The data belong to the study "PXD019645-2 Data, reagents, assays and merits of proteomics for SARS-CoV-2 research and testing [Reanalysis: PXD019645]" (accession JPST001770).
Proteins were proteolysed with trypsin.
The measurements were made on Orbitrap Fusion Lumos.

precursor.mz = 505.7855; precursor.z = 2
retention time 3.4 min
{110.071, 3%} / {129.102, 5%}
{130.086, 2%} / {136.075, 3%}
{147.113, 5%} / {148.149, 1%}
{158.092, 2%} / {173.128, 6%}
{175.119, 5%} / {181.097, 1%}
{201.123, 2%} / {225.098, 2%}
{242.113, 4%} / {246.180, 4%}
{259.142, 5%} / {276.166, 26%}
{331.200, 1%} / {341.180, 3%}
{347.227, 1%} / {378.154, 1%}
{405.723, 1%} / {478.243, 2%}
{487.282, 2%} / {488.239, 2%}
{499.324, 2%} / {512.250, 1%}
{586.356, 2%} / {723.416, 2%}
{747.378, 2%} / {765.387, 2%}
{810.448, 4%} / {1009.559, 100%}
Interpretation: SLSHSPGVVK (very high, 99%)
Mass error: +0.8 ppm; Intensity explained: 21%; Observed mass: 1009.556 Da; Order taken from the database: S1-L2, P6-V8
Peaks accounted for:
m/z 147.11: y1
m/z 246.18: y2
m/z 499.32: y5
m/z 586.36: y6
m/z 723.42: y7
m/z 810.45: y8
m/z 405.72: y8++
m/z 201.12: b2
m/z 512.25: b5
m/z 765.39: b8
m/z 129.10: y1-H2O
m/z 130.09: y1-NH3
m/z 747.38: b8-H2O
m/z 173.13: a2
m/z 110.07: imm H